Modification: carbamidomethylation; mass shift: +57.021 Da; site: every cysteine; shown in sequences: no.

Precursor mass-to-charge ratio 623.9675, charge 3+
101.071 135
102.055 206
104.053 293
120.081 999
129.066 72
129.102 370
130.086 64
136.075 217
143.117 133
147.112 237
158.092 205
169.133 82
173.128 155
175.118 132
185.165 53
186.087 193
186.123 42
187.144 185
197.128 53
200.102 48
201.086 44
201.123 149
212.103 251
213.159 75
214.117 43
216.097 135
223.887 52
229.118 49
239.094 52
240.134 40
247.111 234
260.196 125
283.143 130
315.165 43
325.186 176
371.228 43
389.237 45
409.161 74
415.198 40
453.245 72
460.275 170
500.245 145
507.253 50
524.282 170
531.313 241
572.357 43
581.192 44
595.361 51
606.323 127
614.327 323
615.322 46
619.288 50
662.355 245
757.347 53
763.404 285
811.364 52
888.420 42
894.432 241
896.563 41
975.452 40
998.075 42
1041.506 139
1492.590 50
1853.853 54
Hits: {"NATNVEQAFMTMAAEIK picked at isotope +1": "90%"}
PTMs: none; Theoretical neutral mass: 1867.8808 Da; Explained intensity: 60%
Identified fragments:
101.071 135 Imm-Q
102.055 206 Imm-E
104.053 293 Imm-M
120.081 999 Imm-F
129.066 72 unassigned
129.102 370 y1-H2O
130.086 64 y1-NH3
136.075 217 unassigned
143.117 133 unassigned
147.112 237 y1
158.092 205 a2
169.133 82 unassigned
173.128 155 unassigned
175.118 132 unassigned
185.165 53 unassigned
186.087 193 b2
186.123 42 internal NV-CO
187.144 185 unassigned
197.128 53 unassigned
200.102 48 internal QA
201.086 44 internal AE
201.123 149 internal VE-CO
212.103 251 unassigned
213.159 75 unassigned
214.117 43 internal NV
216.097 135 internal TN
223.887 52 unassigned
229.118 49 internal VE
239.094 52 unassigned
240.134 40 unassigned
247.111 234 unassigned
260.196 125 y2
283.143 130 unassigned
315.165 43 internal TNV
325.186 176 unassigned
371.228 43 y3-H2O
389.237 45 y3
409.161 74 unassigned
415.198 40 unassigned
453.245 72 unassigned
460.275 170 y4
500.245 145 b5
507.253 50 unassigned
524.282 170 unassigned
531.313 241 y5
572.357 43 unassigned
581.192 44 unassigned
595.361 51 unassigned
606.323 127 unassigned
614.327 323 unassigned
615.322 46 unassigned
619.288 50 unassigned
662.355 245 y6
757.347 53 b7
763.404 285 y7
811.364 52 b8-NH3
888.420 42 unassigned
894.432 241 y8
896.563 41 unassigned
975.452 40 b9
998.075 42 unassigned
1041.506 139 y9
1492.590 50 unassigned
1853.853 54 unassigned

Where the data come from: The analysed material came from Homo sapiens. Experimental condition: method: strong cation exchange fractionation; extract: strong cation exchange peptide fraction; fraction: SCX fraction 5. Cleavage enzyme: trypsin. Fragmented using HCD.